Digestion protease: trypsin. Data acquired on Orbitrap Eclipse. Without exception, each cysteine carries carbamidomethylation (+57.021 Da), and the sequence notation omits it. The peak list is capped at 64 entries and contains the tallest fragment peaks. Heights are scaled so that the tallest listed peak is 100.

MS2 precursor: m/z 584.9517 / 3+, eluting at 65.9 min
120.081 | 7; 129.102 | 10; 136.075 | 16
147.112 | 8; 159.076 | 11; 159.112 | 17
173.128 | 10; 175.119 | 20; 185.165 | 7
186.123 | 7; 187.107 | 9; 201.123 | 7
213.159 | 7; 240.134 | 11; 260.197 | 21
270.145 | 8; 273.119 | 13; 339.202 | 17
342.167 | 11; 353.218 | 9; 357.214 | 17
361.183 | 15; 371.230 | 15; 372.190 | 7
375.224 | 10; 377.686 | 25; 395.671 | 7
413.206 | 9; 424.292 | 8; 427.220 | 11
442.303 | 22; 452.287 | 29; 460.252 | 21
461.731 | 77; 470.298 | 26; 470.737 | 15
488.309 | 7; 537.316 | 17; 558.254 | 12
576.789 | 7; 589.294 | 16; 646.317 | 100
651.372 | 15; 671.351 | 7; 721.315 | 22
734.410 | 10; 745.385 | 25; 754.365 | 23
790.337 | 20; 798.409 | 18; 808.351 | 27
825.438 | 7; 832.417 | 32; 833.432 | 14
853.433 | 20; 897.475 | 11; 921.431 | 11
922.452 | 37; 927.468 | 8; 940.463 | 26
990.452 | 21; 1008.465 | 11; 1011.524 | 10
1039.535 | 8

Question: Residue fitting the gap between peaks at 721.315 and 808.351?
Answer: The step is 87.036; serine (S) has residue mass 87.032 and matches it.

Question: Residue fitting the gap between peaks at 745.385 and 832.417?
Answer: The residue matching the gap of 87.032 is serine (S), residue mass 87.032.

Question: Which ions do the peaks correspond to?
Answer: 175.119 [y1]; 361.183 [y3]; 460.252 [y4]; 589.294 [y5]; 646.317 [y6]; 745.385 [y7]; 832.417 [y8]; 186.123 [b2]; 372.190 [b4]; 558.254 [b6]; 721.315 [b7]; 808.351 [b8]; 921.431 [b9]; 1008.465 [b10]; 273.119 [y2-17]; 790.337 [b8-18]; 395.671 [b8-18^2+]; 990.452 [b10-18]; 357.214 [int. LSVG]; 136.075 [Y immonium]

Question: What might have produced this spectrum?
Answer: KGDADAYSLSVGEVADR
Probability correct: 99%

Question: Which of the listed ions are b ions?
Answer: b2, b4, b6, b7, b8, b9 and b10.